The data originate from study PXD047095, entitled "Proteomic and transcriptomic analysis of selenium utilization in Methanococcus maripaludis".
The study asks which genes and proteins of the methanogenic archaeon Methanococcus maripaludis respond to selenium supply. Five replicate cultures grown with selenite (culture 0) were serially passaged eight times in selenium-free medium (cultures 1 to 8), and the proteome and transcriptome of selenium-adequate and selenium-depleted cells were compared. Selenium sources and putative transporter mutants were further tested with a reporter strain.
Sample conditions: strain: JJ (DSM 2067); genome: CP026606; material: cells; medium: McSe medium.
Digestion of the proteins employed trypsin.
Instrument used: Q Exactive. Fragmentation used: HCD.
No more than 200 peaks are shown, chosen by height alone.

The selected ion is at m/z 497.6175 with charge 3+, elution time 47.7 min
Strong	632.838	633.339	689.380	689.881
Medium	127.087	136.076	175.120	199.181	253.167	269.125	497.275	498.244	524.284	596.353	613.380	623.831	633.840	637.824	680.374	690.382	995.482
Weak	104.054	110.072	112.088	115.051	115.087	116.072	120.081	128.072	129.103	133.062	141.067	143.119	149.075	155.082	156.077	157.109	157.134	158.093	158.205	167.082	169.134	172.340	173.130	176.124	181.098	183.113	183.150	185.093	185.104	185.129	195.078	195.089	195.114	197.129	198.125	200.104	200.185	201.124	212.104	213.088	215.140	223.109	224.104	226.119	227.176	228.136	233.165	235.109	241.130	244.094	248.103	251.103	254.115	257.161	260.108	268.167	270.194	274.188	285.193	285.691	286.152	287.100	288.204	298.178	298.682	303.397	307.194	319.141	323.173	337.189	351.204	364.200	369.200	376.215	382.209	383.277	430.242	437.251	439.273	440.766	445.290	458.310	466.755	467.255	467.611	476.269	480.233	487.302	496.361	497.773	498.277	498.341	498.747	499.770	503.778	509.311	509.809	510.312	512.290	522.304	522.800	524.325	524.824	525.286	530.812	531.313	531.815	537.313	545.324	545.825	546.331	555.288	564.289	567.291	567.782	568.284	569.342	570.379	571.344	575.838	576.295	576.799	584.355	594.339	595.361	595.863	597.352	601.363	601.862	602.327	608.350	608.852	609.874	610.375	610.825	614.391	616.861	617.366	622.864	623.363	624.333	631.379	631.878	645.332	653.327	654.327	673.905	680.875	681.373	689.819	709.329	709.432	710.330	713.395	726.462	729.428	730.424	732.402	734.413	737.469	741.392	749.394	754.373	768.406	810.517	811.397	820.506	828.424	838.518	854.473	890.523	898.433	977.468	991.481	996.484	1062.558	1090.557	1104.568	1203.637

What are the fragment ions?
ion	m/z
y1 +R	175.12
y2 +V	274.19
y3 +Y	437.25
y4 +S	524.28
y5 +E	653.33
y6 +T	754.37
y7 +G	811.40
y8 +S	898.43
y9 +P	995.48
y10 2+ +R	576.30
y11 2+ +I	632.84
y12 2+ +L	689.38
b2 +IL	227.18
b7	737.47
b8 +T	838.52
y1-H2O	157.11
y1-NH3	158.09
y2-NH3	257.16
y9-H2O	977.47
y10-H2O 2+	567.29
y10-NH3 2+	567.78
y11-H2O 2+	623.83
y12-H2O 2+	680.37
b5-H2O 2+	288.20
b8-H2O	820.51
a2	199.18
a8	810.52
PS-H2O internal	167.08
PS internal	185.09
SY-CO internal	223.11
SY internal	251.10
IR internal	270.19
LIR internal	383.28
imm(R-NH3)	112.09
imm(Y)	136.08
y1 M+1	176.12
a2 M+1	200.19
y4 M+1	525.29
y10-NH3 2+ M+1	568.28
y10 2+ M+1	576.80
y11-H2O 2+ M+1	624.33
y11 2+ M+1	633.34
y11 2+ M+2	633.84
y5 M+1	654.33
y12-H2O 2+ M+1	680.88
y12-H2O 2+ M+2	681.37
y12 2+ M+1	689.88
y12 2+ M+2	690.38
y9 M+1	996.48

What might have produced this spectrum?
ILIRPSGTESYVR
Conf.: 99%
Other possibilities: n/a

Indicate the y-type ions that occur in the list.
y1, y2, y3, y4, y5, y6, y7, y8, y9, y10, y11 and y12.

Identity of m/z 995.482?
m/z 995.482 is labelled y9, which refers to the last 9 residues (PSGTESYVR), charge 1+.

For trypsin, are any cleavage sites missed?
No site was missed.